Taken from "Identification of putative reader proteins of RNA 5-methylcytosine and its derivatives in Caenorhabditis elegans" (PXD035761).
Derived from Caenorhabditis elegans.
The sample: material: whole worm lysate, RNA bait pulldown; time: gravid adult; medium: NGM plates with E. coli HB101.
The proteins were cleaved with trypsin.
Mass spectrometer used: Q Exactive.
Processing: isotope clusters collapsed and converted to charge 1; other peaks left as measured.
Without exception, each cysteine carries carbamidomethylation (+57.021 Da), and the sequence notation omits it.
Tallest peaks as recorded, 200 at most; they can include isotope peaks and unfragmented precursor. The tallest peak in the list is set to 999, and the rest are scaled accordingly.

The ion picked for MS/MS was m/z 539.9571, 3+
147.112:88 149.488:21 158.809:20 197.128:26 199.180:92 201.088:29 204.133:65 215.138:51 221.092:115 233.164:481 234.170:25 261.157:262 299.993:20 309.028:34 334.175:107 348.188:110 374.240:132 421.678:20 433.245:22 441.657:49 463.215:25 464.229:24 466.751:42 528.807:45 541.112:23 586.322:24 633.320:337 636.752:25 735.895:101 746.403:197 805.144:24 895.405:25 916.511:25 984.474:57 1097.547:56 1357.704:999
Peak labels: y(1) +K 147.112, y(2) +G 204.133, y(4) +IG 374.240, y(10)(2+) 528.807, y(11)(2+) +D 586.322, y(14)(2+) +LGE 735.895, b(2) +FL 261.157, b(12) 1357.704, b(9)-18 984.474, a(2) 233.164, a(2) M+1 234.170
Suggested sequence: FLGEDRVNALEIGGK
Estimated probability: 0.99
PTMs: none
Calculated mass: 1616.8522 Da
Explained intensity: 60%
Backbone bonds with an ion: 8 of 14
Observed mass: 1616.849 Da
Residues the ladder does not order: G3-E4, R6-E11